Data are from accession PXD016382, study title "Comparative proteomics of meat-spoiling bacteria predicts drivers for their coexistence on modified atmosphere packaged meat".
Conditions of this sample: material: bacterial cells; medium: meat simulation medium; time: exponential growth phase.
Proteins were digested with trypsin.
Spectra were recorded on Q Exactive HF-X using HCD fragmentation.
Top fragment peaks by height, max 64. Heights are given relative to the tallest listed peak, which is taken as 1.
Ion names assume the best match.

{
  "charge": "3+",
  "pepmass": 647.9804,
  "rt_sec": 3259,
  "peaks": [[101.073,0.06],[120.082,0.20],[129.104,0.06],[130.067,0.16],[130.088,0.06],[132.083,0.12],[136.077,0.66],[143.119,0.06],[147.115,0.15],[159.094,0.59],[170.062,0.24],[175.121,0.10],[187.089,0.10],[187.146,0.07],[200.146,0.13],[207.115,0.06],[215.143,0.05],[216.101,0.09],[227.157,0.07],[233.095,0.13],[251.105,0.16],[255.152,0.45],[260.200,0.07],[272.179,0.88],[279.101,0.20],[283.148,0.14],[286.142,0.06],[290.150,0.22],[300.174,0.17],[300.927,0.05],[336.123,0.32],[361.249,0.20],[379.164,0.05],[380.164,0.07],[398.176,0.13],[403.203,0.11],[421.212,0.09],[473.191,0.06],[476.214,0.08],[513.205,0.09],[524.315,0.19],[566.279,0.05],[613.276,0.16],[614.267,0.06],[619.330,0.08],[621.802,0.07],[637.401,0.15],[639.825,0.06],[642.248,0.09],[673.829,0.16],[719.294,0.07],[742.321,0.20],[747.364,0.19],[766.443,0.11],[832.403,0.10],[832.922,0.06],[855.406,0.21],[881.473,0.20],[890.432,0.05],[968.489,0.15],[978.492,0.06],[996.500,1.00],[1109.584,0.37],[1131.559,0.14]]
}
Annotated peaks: 175.121 y1 +R, 290.150 y2 +D, 476.214 y4 +AD, 613.276 y5 +H, 742.321 y6 +E, 855.406 y7 +I, 968.489 y8 +L, 1131.559 y9 +Y, 566.279 y9^2+, 673.829 y11^2+ +SQ, 747.364 y12^2+ +F, 279.101 b2 +YD, 336.123 b3 +G, 621.802 y10-NH3^2+, 251.105 a2, 286.142 internal DGL, 379.164 internal SQY, 101.073 imm(Q), 120.082 imm(F), 136.077 imm(Y)
Leading candidate: YDGLFSQYLIEHADDR
Reliability: 0.99
Modifications: none | Theoretical neutral mass: 1940.8905 Da | Bonds covered: 12 of 15 | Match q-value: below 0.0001 | Precursor neutral mass: 1940.919 Da
Another precursor seems to contribute: WLDDELYTIK, charge 2, m/z 648.34; its peaks: 147.115 y1, 260.200 y2, 300.174 b2, 361.249 y3, 524.315 y4, 637.401 y5, 766.443 y6, 881.473 y7, 996.500 y8, 1109.584 y9